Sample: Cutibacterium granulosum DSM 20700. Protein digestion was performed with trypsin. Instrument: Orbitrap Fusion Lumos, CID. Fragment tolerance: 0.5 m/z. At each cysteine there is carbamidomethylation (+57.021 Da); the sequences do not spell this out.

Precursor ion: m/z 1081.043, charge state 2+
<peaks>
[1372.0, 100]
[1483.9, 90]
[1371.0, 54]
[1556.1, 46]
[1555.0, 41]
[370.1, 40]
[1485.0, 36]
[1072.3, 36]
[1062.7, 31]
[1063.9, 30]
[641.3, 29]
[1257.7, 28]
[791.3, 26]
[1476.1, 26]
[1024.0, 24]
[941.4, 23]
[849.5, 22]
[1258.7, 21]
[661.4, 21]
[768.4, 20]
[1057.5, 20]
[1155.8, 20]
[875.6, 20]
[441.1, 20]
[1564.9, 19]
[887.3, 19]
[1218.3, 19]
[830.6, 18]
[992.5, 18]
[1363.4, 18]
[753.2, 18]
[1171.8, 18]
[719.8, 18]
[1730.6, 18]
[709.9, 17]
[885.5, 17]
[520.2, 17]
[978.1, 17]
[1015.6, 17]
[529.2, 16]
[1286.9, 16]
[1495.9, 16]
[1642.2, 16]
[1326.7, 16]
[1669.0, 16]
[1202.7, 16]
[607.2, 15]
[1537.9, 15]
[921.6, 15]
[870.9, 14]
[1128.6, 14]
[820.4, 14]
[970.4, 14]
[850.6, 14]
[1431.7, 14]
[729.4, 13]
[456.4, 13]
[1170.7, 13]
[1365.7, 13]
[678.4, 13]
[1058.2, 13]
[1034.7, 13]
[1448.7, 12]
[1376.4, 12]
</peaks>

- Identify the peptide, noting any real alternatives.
  (pyro)-QNSGVKPIHLAEILANTEED (confidence 99%)

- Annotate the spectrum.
  b(4) = 370.1 | a(5) = 441.1 | y(5) = 607.2 | y(6)-NH3 = 661.4 | y(6) = 678.4 | y(7) = 791.3 | b(10) = 1057.5 | prec-H2O^2 = 1072.3 | b(11) = 1128.6 | b(12) = 1257.7 | b(12) M+1 = 1258.7 | b(13) = 1371.0 | b(14) = 1483.9 | b(14) M+1 = 1485.0 | b(15)-NH3 = 1537.9 | b(15) = 1555.0 | b(15) M+1 = 1556.1 | y(14) = 1564.9 | b(16) = 1669.0